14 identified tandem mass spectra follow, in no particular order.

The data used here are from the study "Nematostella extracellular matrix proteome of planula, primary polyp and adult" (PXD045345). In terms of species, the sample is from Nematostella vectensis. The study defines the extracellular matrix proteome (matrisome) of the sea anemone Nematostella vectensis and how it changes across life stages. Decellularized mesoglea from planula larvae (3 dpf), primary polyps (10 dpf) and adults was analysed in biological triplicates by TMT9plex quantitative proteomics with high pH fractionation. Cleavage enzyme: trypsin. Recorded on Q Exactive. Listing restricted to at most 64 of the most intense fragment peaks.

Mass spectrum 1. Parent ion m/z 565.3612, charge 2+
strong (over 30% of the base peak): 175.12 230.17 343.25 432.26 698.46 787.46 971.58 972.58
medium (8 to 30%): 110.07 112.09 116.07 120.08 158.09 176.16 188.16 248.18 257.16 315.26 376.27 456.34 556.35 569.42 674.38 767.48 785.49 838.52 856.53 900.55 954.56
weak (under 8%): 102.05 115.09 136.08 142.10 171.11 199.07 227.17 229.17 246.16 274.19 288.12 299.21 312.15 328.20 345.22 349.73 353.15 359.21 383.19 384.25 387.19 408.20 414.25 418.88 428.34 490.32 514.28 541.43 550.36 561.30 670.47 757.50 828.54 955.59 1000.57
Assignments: 175.12: y1, 274.19: y2, 345.22: y3, 432.26: y4, 561.30: y5, 674.38: y6, 787.46: y7, 343.25: b1, 456.34: b2, 569.42: b3, 698.46: b4, 785.49: b5, 856.53: b6, 955.59: b7, 158.09: y1-NH3, 257.16: y2-NH3, 328.20: y3-NH3, 414.25: y4-H2O, 767.48: b5-H2O, 838.52: b6-H2O, 315.26: a1, 428.34: a2, 541.43: a3, 670.47: a4, 757.50: a5, 828.54: a6, 556.35: precursor-H2O^2, 171.11: int(AV), 227.17: int(LL), 288.12: int(ESA), 387.19: int(ESAV), 102.05: imm E, 112.09: imm R-NH3, 230.17: tag ion
Interpretation: [TMT6plex]-ILLESAVR (0.99)
Monoisotopic mass: 1128.7069 Da; Mass error: +0.8 ppm; Share of listed intensity explained: 67%; Protein: Cytoplasmic aconitate hydratase (NEMVEDRAFT_v1g93721, A7RU37); Residues the ladder does not order: none

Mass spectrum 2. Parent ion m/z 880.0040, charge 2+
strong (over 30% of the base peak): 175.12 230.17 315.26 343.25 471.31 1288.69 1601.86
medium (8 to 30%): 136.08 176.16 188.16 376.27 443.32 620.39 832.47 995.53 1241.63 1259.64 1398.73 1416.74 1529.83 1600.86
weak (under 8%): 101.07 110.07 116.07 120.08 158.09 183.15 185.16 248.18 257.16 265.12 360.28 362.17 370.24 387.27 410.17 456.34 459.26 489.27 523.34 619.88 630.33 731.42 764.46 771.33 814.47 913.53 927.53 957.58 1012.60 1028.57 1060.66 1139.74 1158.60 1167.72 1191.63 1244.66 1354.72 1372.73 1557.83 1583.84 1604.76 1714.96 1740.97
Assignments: 175.12: y1, 387.27: y3, 764.46: y6, 927.53: y7, 1028.57: y8, 1191.63: y9, 1288.69: y10, 1416.74: y11, 343.25: b1, 471.31: b2, 731.42: b4, 832.47: b5, 995.53: b6, 1158.60: b7, 1259.64: b8, 1372.73: b9, 158.09: y1-NH3, 257.16: y2-NH3, 370.24: y3-NH3, 1398.73: y11-H2O, 814.47: b5-H2O, 1241.63: b8-H2O, 1354.72: b9-H2O, 315.26: a1, 443.32: a2, 265.12: int(YT), 362.17: int(PYT), 101.07: imm Q, 136.08: imm Y, 230.17: tag ion
Interpretation: [TMT6plex]-LQPYTYYTILVR (0.99)
Monoisotopic mass: 1757.9919 Da; Mass error: +0.9 ppm; Share of listed intensity explained: 68%; Protein: Neogenin/DCC (A0A0A7LUI7); Residues the ladder does not order: L10-V11

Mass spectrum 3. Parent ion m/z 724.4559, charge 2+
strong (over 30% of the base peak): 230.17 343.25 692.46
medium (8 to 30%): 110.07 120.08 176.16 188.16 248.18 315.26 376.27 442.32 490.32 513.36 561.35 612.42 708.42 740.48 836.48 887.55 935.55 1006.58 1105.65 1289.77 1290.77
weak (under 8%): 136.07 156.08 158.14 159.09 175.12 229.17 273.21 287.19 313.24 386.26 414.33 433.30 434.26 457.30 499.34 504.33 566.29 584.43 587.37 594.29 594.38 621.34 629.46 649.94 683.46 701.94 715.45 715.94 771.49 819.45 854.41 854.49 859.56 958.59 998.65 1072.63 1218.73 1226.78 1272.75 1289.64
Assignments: 376.27: y1, 490.32: y2, 561.35: y3, 708.42: y4, 836.48: y5, 935.55: y6, 1006.58: y7, 1105.65: y8, 343.25: b1, 442.32: b2, 513.36: b3, 612.42: b4, 740.48: b5, 887.55: b6, 958.59: b7, 1072.63: b8, 819.45: y5-NH3, 315.26: a1, 414.33: a2, 584.43: a4, 859.56: a6, 715.45: precursor-H2O^2, 715.94: precursor-NH3^2, 120.08: imm F, 230.17: tag ion
Interpretation: [TMT6plex]-LVAVQFANK[TMT6plex] (0.99)
Monoisotopic mass: 1446.8964 Da; Mass error: +0.6 ppm; Share of listed intensity explained: 62%; Protein: Proteasome-associated protein ECM29 homolog (NEMVEDRAFT_v1g100515, A7S164); Residues the ladder does not order: none

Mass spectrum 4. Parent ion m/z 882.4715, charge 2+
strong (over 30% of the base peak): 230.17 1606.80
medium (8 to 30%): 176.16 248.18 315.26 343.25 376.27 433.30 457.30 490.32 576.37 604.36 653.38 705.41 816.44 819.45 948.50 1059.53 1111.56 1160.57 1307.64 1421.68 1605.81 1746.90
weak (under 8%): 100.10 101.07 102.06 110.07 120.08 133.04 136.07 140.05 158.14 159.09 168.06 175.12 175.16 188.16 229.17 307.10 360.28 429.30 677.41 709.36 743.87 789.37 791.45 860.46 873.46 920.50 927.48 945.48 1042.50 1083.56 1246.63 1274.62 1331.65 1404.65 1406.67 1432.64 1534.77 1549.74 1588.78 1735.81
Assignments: 376.27: y1, 433.30: y2, 490.32: y3, 653.38: y4, 816.44: y5, 945.48: y6, 1059.53: y7, 1160.57: y8, 1307.64: y9, 1421.68: y10, 343.25: b1, 457.30: b2, 604.36: b3, 705.41: b4, 819.45: b5, 948.50: b6, 1111.56: b7, 1274.62: b8, 1331.65: b9, 927.48: y6-H2O, 1042.50: y7-NH3, 1404.65: y10-NH3, 315.26: a1, 429.30: a2, 576.37: a3, 677.41: a4, 791.45: a5, 920.50: a6, 1083.56: a7, 1246.63: a8, 873.46: precursor-H2O^2, 120.08: imm F, 136.07: imm Y, 230.17: tag ion
Interpretation: [TMT6plex]-INFTNEYYGGK[TMT6plex] (0.99)
Monoisotopic mass: 1762.9296 Da; Mass error: -0.6 ppm; Share of listed intensity explained: 69%; Protein: Thymus-specific serine protease (NEMVEDRAFT_v1g175585, A7SYK4); Residues the ladder does not order: none

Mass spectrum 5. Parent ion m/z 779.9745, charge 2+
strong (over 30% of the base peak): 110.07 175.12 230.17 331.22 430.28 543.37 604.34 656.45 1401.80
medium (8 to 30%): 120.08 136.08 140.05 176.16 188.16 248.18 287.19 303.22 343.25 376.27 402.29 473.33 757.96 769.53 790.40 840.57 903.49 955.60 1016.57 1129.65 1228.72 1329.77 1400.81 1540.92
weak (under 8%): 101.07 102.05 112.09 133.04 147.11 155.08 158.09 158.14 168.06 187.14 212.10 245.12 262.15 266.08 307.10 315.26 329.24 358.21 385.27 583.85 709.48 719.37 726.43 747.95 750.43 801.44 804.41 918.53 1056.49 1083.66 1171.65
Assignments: 175.12: y1, 262.15: y2, 604.34: y5, 719.37: y6, 790.40: y7, 903.49: y8, 1016.57: y9, 1129.65: y10, 1228.72: y11, 331.22: b1, 430.28: b2, 543.37: b3, 656.45: b4, 769.53: b5, 840.57: b6, 955.60: b7, 1083.66: b8, 158.09: y1-NH3, 245.12: y2-NH3, 358.21: y3-NH3, 303.22: a1, 402.29: a2, 101.07: imm Q, 112.09: imm R-NH3, 230.17: tag ion
Interpretation: [TMT6plex]-TVLLLADQTISR (0.99)
Monoisotopic mass: 1557.9293 Da; Mass error: +3.3 ppm; Share of listed intensity explained: 55%; Protein: non-specific serine/threonine protein kinase (NEMVEDRAFT_v1g12115, A7SNG2); Residues the ladder does not order: T9-I10

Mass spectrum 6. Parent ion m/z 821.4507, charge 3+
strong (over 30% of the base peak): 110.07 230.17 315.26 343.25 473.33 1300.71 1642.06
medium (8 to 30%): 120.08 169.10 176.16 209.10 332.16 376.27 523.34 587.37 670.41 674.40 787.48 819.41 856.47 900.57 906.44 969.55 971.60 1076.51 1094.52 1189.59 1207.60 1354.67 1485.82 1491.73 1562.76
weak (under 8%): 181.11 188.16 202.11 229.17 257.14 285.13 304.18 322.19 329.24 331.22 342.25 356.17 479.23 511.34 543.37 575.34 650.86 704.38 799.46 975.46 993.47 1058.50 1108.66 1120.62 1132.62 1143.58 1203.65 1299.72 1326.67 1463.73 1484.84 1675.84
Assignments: 376.27: y1, 473.33: y2, 587.37: y3, 674.40: y4, 787.48: y5, 900.57: y6, 971.60: y7, 1108.66: y8, 331.22: b1, 575.34: b3, 704.38: b4, 819.41: b5, 906.44: b6, 993.47: b7, 1094.52: b8, 1207.60: b9, 1354.67: b10, 1491.73: b11, 1562.76: b12, 1675.84: b13, 975.46: b7-H2O, 1076.51: b8-H2O, 1189.59: b9-H2O, 1326.67: a10, 1463.73: a11, 181.11: int(HA-CO), 209.10: int(HA), 257.14: int(FH-CO), 285.13: int(FH), 322.19: int(HAL), 356.17: int(FHA), 110.07: imm H, 120.08: imm F, 230.17: tag ion
Interpretation: [TMT6plex]-TLMEDSSTLFHALLSNPK[TMT6plex] (0.99)
Monoisotopic mass: 2461.3292 Da; Mass error: +0.4 ppm; Share of listed intensity explained: 56%; Protein: BTB domain-containing protein (NEMVEDRAFT_v1g84870, A7RKG5); Residues the ladder does not order: L2-M3

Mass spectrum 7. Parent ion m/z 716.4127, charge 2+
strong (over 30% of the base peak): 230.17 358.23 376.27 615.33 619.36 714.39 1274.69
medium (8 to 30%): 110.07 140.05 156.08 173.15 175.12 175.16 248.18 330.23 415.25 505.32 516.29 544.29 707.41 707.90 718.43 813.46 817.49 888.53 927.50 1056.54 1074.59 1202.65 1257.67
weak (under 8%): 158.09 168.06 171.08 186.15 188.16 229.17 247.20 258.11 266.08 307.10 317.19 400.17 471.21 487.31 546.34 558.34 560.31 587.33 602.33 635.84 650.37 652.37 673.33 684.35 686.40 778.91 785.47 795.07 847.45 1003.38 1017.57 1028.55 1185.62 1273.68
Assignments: 376.27: y1, 505.32: y2, 619.36: y3, 718.43: y4, 817.49: y5, 888.53: y6, 1017.57: y7, 1074.59: y8, 358.23: b1, 415.25: b2, 544.29: b3, 615.33: b4, 714.39: b5, 813.46: b6, 927.50: b7, 1056.54: b8, 487.31: y2-H2O, 602.33: y3-NH3, 330.23: a1, 516.29: a3, 587.33: a4, 686.40: a5, 785.47: a6, 1028.55: a8, 707.41: precursor-H2O^2, 707.90: precursor-NH3^2, 258.11: int(GEA), 230.17: tag ion
Interpretation: [TMT6plex]-QGEAVVNEK[TMT6plex] (0.99)
Monoisotopic mass: 1430.8135 Da; Mass error: -1.8 ppm; Share of listed intensity explained: 68%; Protein: VWFA domain-containing protein (NEMVEDRAFT_v1g247586, A7SV33); Residues the ladder does not order: none

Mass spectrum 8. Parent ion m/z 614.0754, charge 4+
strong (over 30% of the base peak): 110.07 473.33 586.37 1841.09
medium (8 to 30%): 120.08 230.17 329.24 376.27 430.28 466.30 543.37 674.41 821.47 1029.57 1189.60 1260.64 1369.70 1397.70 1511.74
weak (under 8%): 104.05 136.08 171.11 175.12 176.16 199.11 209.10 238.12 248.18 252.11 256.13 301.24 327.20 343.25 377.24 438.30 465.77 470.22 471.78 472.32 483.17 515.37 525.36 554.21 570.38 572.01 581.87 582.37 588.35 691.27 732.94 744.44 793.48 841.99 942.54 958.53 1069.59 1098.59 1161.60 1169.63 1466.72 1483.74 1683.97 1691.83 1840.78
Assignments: 376.27: y1, 473.33: y2, 588.35: y3, 744.44: y5, 942.54: y7, 471.78: y7^2, 430.28: b2, 543.37: b3, 674.41: b4, 821.47: b5, 958.53: b6, 1029.57: b7, 1189.60: b8, 1260.64: b9, 1397.70: b10, 1511.74: b11, 525.36: b3-H2O, 1691.83: b13-H2O, 515.37: a3, 793.48: a5, 1161.60: a8, 1369.70: a10, 1483.74: a11, 171.11: int(PT-CO), 199.11: int(PT), 209.10: int(HA), 238.12: int(PTG-H2O), 252.11: int(HN), 256.13: int(PTG), 470.22: int(PTGVD), 483.17: int(C[Carbamidomethyl]AHN), 104.05: imm M, 110.07: imm H, 120.08: imm F, 230.17: tag ion
Interpretation: [TMT6plex]-SIIMFHAC[Carbamidomethyl]AHNPTGVDPK[TMT6plex] (0.98)
Monoisotopic mass: 2452.2761 Da; Mass error: -1.5 ppm; Share of listed intensity explained: 59%; Protein: Aspartate aminotransferase (NEMVEDRAFT_v1g86861, A7RMR5); Residues the ladder does not order: S1-I2, P12-T13, G14-V15

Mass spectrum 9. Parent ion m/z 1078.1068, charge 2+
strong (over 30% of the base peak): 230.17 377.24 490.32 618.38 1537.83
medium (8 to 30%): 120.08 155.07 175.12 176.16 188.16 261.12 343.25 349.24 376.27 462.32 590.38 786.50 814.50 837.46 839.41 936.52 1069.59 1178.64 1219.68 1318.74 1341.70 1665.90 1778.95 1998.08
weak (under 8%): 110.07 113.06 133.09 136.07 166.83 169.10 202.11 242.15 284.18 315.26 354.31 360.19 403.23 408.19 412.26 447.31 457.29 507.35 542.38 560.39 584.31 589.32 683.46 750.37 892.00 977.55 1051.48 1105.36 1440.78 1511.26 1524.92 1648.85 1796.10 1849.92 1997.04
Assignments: 175.12: y1, 837.46: y7, 936.52: y8, 1178.64: y10, 1341.70: y11, 1440.78: y12, 1537.83: y13, 1665.90: y14, 377.24: b1, 490.32: b2, 618.38: b3, 814.50: b5, 977.55: b6, 1219.68: b8, 1318.74: b9, 1648.85: y14-NH3, 1778.95: b13-H2O, 349.24: a1, 462.32: a2, 590.38: a3, 786.50: a5, 1069.59: precursor-NH3^2, 242.15: int(LQ), 261.12: int(PY), 360.19: int(PVY), 403.23: int(FAAL), 408.19: int(PYF), 120.08: imm F, 136.07: imm Y, 230.17: tag ion
Interpretation: [TMT6plex]-FLQPVYLEVPYFAALR (0.99)
Monoisotopic mass: 2154.2080 Da; Mass error: -4.2 ppm; Share of listed intensity explained: 73%; Protein: ZU5 domain-containing protein (NEMVEDRAFT_v1g92223, A7RSW5); Residues the ladder does not order: L7-E8, P10-L15

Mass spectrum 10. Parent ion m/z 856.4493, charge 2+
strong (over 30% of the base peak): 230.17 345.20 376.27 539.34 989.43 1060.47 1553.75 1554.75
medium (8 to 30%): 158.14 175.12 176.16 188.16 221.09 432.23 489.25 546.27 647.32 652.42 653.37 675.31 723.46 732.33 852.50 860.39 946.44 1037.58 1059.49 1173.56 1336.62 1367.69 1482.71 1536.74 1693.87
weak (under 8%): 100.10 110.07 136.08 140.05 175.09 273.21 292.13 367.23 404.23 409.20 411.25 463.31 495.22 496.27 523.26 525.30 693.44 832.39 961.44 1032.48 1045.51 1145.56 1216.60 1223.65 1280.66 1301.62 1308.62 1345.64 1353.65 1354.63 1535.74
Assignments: 376.27: y1, 539.34: y2, 652.42: y3, 723.46: y4, 852.50: y5, 1037.58: y7, 1223.65: y9, 1280.66: y10, 1367.69: y11, 345.20: b1, 432.23: b2, 489.25: b3, 546.27: b4, 675.31: b5, 732.33: b6, 860.39: b7, 989.43: b8, 1060.47: b9, 1173.56: b10, 1336.62: b11, 404.23: a2, 647.32: a5, 832.39: a7, 961.44: a8, 1032.48: a9, 1145.56: a10, 1308.62: a11, 136.08: imm Y, 230.17: tag ion
Interpretation: [TMT6plex]-DSGGEGQEALYK[TMT6plex] (0.99)
Monoisotopic mass: 1710.8830 Da; Mass error: +0.6 ppm; Share of listed intensity explained: 58%; Protein: Rab GTPase-activating protein 1 (NEMVEDRAFT_v1g192360, A7SQA7); Residues the ladder does not order: none

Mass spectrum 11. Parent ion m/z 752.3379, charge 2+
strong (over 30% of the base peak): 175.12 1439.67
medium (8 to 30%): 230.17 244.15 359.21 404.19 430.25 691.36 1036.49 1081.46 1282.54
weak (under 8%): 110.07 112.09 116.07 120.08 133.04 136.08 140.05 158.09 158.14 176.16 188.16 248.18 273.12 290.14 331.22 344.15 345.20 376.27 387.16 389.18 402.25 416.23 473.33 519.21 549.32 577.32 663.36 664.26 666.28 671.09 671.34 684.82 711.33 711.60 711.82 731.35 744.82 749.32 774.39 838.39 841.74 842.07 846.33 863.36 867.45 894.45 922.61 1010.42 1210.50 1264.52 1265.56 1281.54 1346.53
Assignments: 175.12: y1, 290.14: y2, 404.19: y3, 519.21: y4, 666.28: y5, 359.21: b1, 430.25: b2, 577.32: b3, 691.36: b4, 838.39: b5, 158.09: y1-NH3, 273.12: y2-NH3, 387.16: y3-NH3, 749.32: y6-CH4SO, 863.36: y7-CH4SO, 1010.42: y8-CH4SO, 1081.46: y9-CH4SO, 774.39: b5-CH4SO, 1036.49: b7-CH4SO, 1265.56: b9-CH4SO, 331.22: a1, 402.25: a2, 549.32: a3, 663.36: a4, 112.09: imm R-NH3, 120.08: imm F, 230.17: tag ion
Interpretation: [TMT6plex]-EAFNM[Oxidation]FDNDR (0.99)
Monoisotopic mass: 1502.6663 Da; Mass error: -3.3 ppm; Share of listed intensity explained: 45%; Protein: EF-hand domain-containing protein (NEMVEDRAFT_v1g236522, A7RPP0); Residues the ladder does not order: none

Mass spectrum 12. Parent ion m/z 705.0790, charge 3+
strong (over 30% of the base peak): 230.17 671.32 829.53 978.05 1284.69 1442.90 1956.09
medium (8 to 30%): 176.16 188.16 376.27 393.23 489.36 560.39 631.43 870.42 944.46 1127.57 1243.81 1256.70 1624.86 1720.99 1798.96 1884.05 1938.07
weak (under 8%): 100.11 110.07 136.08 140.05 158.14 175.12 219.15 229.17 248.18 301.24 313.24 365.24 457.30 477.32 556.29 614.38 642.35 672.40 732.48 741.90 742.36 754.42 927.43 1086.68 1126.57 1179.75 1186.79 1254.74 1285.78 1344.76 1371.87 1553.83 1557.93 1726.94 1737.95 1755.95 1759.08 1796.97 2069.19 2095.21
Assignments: 376.27: y1, 489.36: y2, 560.39: y3, 631.43: y4, 732.48: y5, 829.53: y6, 1186.79: y7, 1243.81: y8, 1371.87: y9, 1442.90: y10, 1557.93: y11, 1720.99: y12, 393.23: b1, 556.29: b2, 671.32: b3, 742.36: b4, 870.42: b5, 927.43: b6, 1284.69: b7, 741.90: b9^2, 1553.83: b10, 1624.86: b11, 1737.95: b12, 365.24: a1, 1256.70: a7, 614.38: int(AQGK[TMT6plex]), 136.08: imm Y, 230.17: tag ion
Interpretation: [TMT6plex]-YYDAQGK[TMT6plex]PTAALK[TMT6plex] (0.99)
Monoisotopic mass: 2112.2188 Da; Mass error: -1.7 ppm; Share of listed intensity explained: 58%; Protein: Cytochrome b5 heme-binding domain-containing protein (NEMVEDRAFT_v1g94836, A7RVD3); Residues the ladder does not order: none

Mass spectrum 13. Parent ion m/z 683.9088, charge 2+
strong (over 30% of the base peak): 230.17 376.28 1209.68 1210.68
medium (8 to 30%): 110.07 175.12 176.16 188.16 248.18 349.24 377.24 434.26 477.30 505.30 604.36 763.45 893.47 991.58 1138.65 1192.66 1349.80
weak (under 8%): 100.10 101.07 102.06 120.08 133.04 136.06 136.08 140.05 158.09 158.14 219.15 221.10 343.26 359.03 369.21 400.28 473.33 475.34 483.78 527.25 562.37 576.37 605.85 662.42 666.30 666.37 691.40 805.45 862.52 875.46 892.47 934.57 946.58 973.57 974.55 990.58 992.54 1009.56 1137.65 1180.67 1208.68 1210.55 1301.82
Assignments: 376.28: y1, 475.34: y2, 562.37: y3, 763.45: y5, 862.52: y6, 990.58: y8, 377.24: b1, 434.26: b2, 505.30: b3, 604.36: b4, 691.40: b5, 805.45: b6, 892.47: b7, 349.24: a1, 477.30: a3, 576.37: a4, 120.08: imm F, 230.17: tag ion
Interpretation: [TMT6plex]-FGAVSNSVK[TMT6plex] (0.99)
Monoisotopic mass: 1365.8022 Da; Mass error: +0.6 ppm; Share of listed intensity explained: 46%; Protein: Metalloendopeptidase (NEMVEDRAFT_v1g172519, A7SNJ4); Residues the ladder does not order: none

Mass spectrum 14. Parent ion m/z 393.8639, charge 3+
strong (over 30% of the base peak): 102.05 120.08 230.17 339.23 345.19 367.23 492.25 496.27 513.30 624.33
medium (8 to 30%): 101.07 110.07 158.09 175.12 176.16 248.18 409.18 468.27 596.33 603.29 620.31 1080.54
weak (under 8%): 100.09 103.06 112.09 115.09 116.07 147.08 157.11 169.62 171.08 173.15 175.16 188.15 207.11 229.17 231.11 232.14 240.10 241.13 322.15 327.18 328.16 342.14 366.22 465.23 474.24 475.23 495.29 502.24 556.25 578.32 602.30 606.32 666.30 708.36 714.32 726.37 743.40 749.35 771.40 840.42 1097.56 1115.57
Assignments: 175.12: y1, 322.15: y2, 409.18: y3, 556.25: y4, 367.23: b1, 496.27: b2, 624.33: b3, 771.40: b4, 157.11: y1-H2O, 158.09: y1-NH3, 345.19: y3-CH4SO, 492.25: y4-CH4SO, 620.31: y5-CH4SO, 666.30: y5-H2O, 749.35: y6-CH4SO, 606.32: b3-H2O, 840.42: b5-H2O, 339.23: a1, 468.27: a2, 596.33: a3, 743.40: a4, 101.07: imm Q, 102.05: imm E, 110.07: imm H, 112.09: imm R-NH3, 120.08: imm F, 230.17: tag ion, 103.06: imm E 13C
Interpretation: [TMT6plex]-HEQFSM[Oxidation]R (0.99)
Monoisotopic mass: 1178.5705 Da; Mass error: -0.6 ppm; Share of listed intensity explained: 75%; Protein: Peptidase S1 domain-containing protein (NEMVEDRAFT_v1g105779, A7S5Y0); Residues the ladder does not order: none